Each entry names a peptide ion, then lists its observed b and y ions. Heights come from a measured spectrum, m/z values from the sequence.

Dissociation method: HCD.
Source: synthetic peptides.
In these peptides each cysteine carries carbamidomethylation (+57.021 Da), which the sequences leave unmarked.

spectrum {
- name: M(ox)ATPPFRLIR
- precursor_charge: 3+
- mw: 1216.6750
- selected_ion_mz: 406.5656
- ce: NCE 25
m/z	Abundance	ion
175.119	0.04	y1
219.080	0.14	b2
320.127	0.04	b3
352.732	0.05	y5²⁺
401.258	0.21	y6²⁺
449.785	1.00	y7²⁺
500.309	0.52	y8²⁺
535.827	0.32	y9²⁺
}

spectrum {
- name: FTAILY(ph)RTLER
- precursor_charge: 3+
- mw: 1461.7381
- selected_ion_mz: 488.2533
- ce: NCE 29
m/z	Abundance	ion
175.119	0.05	y1
249.123	0.07	b2
304.162	0.02	y2
320.160	0.01	b3
459.216	0.04	y6²⁺
515.758	0.22	y7²⁺
572.300	0.26	y8²⁺
607.818	1.00	y9²⁺
658.342	0.44	y10²⁺
917.424	0.01	y6
1030.508	0.02	y7
}

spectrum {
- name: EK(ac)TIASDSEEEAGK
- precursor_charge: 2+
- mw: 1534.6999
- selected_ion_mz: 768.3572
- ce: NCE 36
m/z	Abundance	ion
147.113	0.04	y1
204.134	0.22	y2
275.171	0.40	y3
300.155	0.52	b2
401.203	0.42	b3
404.214	0.27	y4
533.257	0.26	y5
662.299	0.06	y6
749.331	0.32	y7
864.358	0.24	y8
951.390	0.65	y9
1022.427	1.00	y10
1135.511	0.30	y11
1236.559	0.40	y12
}

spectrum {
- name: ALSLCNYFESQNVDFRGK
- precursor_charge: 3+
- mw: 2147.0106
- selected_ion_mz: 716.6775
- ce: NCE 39
m/z	Abundance	ion
147.113	0.04	y1
185.128	0.47	b2
204.134	0.07	y2
272.160	0.19	b3
360.235	0.10	y3
361.203	0.02	y6²⁺
507.304	1.00	y4
525.770	0.02	y9²⁺
590.291	0.03	y10²⁺
622.331	0.30	y5
663.826	0.02	y11²⁺
721.399	0.13	y6
745.357	0.02	y12²⁺
802.379	0.02	y13²⁺
835.442	0.28	y7
963.501	0.11	y8
1050.533	0.38	y9
1179.575	0.27	y10
1326.644	0.25	y11
1489.707	0.06	y12
1603.750	0.05	y13
}

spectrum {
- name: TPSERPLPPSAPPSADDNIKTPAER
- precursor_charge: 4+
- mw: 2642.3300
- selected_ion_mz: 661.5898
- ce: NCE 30
m/z	Abundance	ion
175.119	0.04	y1
199.108	0.07	b2
334.672	0.02	b6²⁺
351.201	0.03	y6²⁺
391.214	0.12	b7²⁺
439.740	0.19	b8²⁺
464.764	0.04	y8²⁺
471.904	0.06	y13³⁺
472.251	0.19	y4
488.267	0.05	b9²⁺
504.255	0.78	y14³⁺
522.278	0.06	y9²⁺
531.783	0.10	b10²⁺
567.301	0.11	b11²⁺
571.283	0.03	b5
573.299	0.12	y5
589.295	0.04	y17³⁺
615.310	0.02	y11²⁺
615.828	0.05	b12²⁺
621.646	0.22	y18³⁺
658.826	0.09	y12²⁺
659.341	0.04	y19³⁺
668.336	0.03	b6
701.394	0.11	y6
707.352	0.57	y13²⁺
755.878	1.00	y14²⁺
781.420	0.37	b7
791.397	0.07	y15²⁺
815.750	0.14	y23³⁺
834.913	0.07	y16²⁺
848.101	0.03	y24³⁺
878.473	0.02	b8
883.439	0.20	y17²⁺
928.521	0.04	y8
931.966	0.03	y18²⁺
1043.548	0.02	y9
1062.558	0.05	b10
1133.595	0.27	b11
1413.697	0.02	y13
1414.733	0.02	b14
}

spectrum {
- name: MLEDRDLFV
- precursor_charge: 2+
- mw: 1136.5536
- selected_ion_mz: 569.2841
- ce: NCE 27
m/z	Abundance	ion
118.086	0.24	y1
245.132	0.25	b2
265.155	0.33	y2
374.174	0.03	b3
380.668	0.05	b6²⁺
437.210	0.09	b7²⁺
503.764	0.02	y8²⁺
510.745	0.06	b8²⁺
649.367	0.03	y5
760.329	0.16	b6
764.394	0.14	y6
873.413	0.93	b7
893.436	1.00	y7
1006.520	0.33	y8
1020.482	0.57	b8
}

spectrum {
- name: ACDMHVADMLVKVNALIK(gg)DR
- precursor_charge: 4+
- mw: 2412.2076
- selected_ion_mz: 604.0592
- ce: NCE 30
m/z	Abundance	ion
175.119	0.17	y1
232.075	0.21	b2
266.646	0.04	y3²⁺
290.146	0.16	y2
308.104	0.06	b5²⁺
323.188	0.15	y4²⁺
347.102	0.07	b3
357.639	0.07	b6²⁺
379.730	0.06	y5²⁺
393.157	0.03	b7²⁺
450.671	0.11	b8²⁺
516.191	0.04	b9²⁺
532.284	0.89	y3
572.733	0.03	b10²⁺
585.851	0.17	y9²⁺
590.290	0.07	b16³⁺
615.201	0.17	b5
635.385	0.27	y10²⁺
645.368	1.00	y4
646.031	0.18	y16³⁺
689.712	0.09	y17³⁺
691.928	0.18	y11²⁺
714.270	0.10	b6
728.054	0.59	y18³⁺
735.849	0.05	b13²⁺
757.448	0.17	y12²⁺
758.452	0.28	y5
781.397	0.41	y19³⁺
785.307	0.05	b7
792.870	0.14	b14²⁺
814.961	0.18	y13²⁺
828.389	0.35	b15²⁺
829.489	0.06	y6
850.480	0.28	y14²⁺
884.931	0.10	b16²⁺
900.014	0.14	y15²⁺
900.334	0.20	b8
943.532	0.30	y7
968.543	0.05	y16²⁺
1031.374	0.16	b9
1042.600	0.19	y8
1144.458	0.13	b10
1170.695	0.06	y9
1243.527	0.19	b11
}

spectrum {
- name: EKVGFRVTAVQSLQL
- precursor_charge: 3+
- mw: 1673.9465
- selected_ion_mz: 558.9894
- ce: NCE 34
m/z	Abundance	ion
132.102	1.00	y1
258.145	0.22	b2
260.160	0.34	y2
357.213	0.29	b3
414.235	0.03	b4
459.264	0.04	b8²⁺
460.277	0.08	y4
494.782	0.30	b9²⁺
544.317	0.60	b10²⁺
557.833	0.04	y10²⁺
588.335	0.07	y5
608.346	0.44	b11²⁺
651.862	0.41	b12²⁺
859.488	0.14	y8
917.520	0.07	b8
958.557	0.21	y9
988.557	0.24	b9
1087.626	0.35	b10
1215.684	0.07	b11
1302.716	0.10	b12
}

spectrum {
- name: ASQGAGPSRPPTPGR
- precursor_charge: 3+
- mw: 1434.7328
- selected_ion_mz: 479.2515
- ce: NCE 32
m/z	Abundance	ion
159.076	0.05	b2
175.119	0.03	y1
287.135	0.01	b3
312.677	0.01	y6²⁺
329.193	0.03	y3
344.156	0.02	b4
434.243	0.04	y8²⁺
482.770	0.22	y9²⁺
511.281	0.44	y10²⁺
527.294	0.02	y5
546.799	0.24	y11²⁺
575.310	1.00	y12²⁺
624.346	0.11	y6
631.318	0.11	b14²⁺
639.339	0.18	y13²⁺
682.855	0.03	y14²⁺
}

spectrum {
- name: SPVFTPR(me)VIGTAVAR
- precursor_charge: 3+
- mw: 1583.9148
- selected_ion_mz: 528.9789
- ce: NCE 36
m/z	Abundance	ion
175.119	0.08	y1
185.092	0.15	b2
284.160	0.05	b3
527.330	0.16	y10²⁺
574.331	0.06	y6
577.854	0.20	y11²⁺
620.856	0.02	b12²⁺
651.388	1.00	y12²⁺
687.415	0.05	y7
700.922	0.62	y13²⁺
705.909	0.02	b14²⁺
749.449	0.05	y14²⁺
786.483	0.06	y8
}

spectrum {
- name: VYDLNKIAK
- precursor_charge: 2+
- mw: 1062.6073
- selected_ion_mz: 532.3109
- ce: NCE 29
m/z	Abundance	ion
147.113	0.15	y1
218.150	0.09	y2
263.139	0.20	b2
331.234	0.04	y3
343.732	0.02	y6²⁺
378.166	0.16	b3
401.245	0.10	y7²⁺
459.329	0.04	y4
482.777	0.59	y8²⁺
573.372	0.12	y5
605.293	0.02	b5
686.456	0.20	y6
733.388	0.02	b6
801.483	1.00	y7
846.472	0.06	b7
917.509	0.07	b8
964.546	0.39	y8
}

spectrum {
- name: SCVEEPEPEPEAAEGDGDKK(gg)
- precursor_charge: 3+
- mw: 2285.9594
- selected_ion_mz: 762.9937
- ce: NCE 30
m/z	Abundance	ion
131.081	0.02	y1²⁺
248.070	0.73	b2
347.138	0.28	b3
389.251	0.36	y2
431.699	0.01	y7²⁺
476.181	0.21	b4
502.736	0.03	y9²⁺
504.278	0.03	y3
561.299	0.22	y4
567.257	0.02	y10²⁺
605.224	0.29	b5
615.784	1.00	y11²⁺
676.326	0.11	y5
680.305	0.03	y12²⁺
702.276	0.05	b6
728.831	0.83	y13²⁺
733.348	0.47	y6
793.352	0.03	y14²⁺
831.319	0.20	b7
841.879	0.78	y15²⁺
862.390	0.26	y7
906.400	0.08	y16²⁺
933.427	0.29	y8
970.921	0.05	y17²⁺
1004.464	0.28	y9
1020.456	0.05	y18²⁺
1057.414	0.12	b9
1133.507	0.07	y10
1230.560	0.55	y11
1354.547	0.01	b12
1359.602	0.02	y12
1456.655	0.17	y13
}